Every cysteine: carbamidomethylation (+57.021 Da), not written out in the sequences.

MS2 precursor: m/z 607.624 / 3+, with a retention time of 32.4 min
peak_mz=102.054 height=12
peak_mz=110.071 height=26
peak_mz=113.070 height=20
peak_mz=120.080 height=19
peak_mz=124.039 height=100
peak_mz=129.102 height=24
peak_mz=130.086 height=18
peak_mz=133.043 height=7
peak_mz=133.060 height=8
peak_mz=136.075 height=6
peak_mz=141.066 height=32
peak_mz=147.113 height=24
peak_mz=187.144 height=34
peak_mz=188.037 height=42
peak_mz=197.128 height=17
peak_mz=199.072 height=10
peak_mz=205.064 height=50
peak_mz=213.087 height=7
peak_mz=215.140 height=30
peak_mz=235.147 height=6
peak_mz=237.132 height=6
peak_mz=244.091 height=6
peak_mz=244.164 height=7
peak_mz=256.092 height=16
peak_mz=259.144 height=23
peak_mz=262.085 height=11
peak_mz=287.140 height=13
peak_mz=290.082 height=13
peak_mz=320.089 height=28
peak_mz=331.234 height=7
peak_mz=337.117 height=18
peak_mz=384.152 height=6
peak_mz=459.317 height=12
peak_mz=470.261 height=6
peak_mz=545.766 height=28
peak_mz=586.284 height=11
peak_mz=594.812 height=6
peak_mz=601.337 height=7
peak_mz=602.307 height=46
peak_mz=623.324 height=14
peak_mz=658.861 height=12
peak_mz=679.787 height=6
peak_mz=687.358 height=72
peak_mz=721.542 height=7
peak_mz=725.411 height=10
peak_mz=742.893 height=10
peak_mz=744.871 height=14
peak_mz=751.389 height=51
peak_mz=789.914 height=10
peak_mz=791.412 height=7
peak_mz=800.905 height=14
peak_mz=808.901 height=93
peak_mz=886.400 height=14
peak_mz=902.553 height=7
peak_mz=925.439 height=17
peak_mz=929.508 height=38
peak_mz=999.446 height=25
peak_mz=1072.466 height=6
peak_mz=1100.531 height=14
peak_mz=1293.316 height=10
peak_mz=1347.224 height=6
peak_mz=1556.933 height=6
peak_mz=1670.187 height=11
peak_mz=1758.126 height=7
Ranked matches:
1) GM(+15.99)DQGLLGMCPGERRK (prob. 99%)
Modifications: oxidation on M2
Chemical formula: C72H125N25O24S3
Matched intensity: 43%
Cleavages seen: 7 of 15
Source protein: Peptidyl-prolyl cis-trans isomerase FKBP10 (FKBP10, Q96AY3)
Precursor neutral mass: 1819.850 Da
Residues the ladder does not order: G1-M2, G5-L6, G8-E13
Annotation: y(14)++ at 808.90, y(12)++ at 687.36, y(13)++ at 751.39, b(2) at 205.06, y(10)++ at 602.31, b(2)-CH4SO at 141.07, b(3) at 320.09, y(9)++ at 545.77, y(1) at 147.11, y(1)-H2O at 129.10, y(1)-NH3 at 130.09, b(3)-CH4SO at 256.09, y(3) at 459.32, Imm-E at 102.05, y(6)-NH3 at 725.41, Imm-C(cam) at 133.04, b(4)-CH4SO at 384.15

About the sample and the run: The sample material stems from Homo sapiens. Protease used: trypsin. Fragmented by HCD.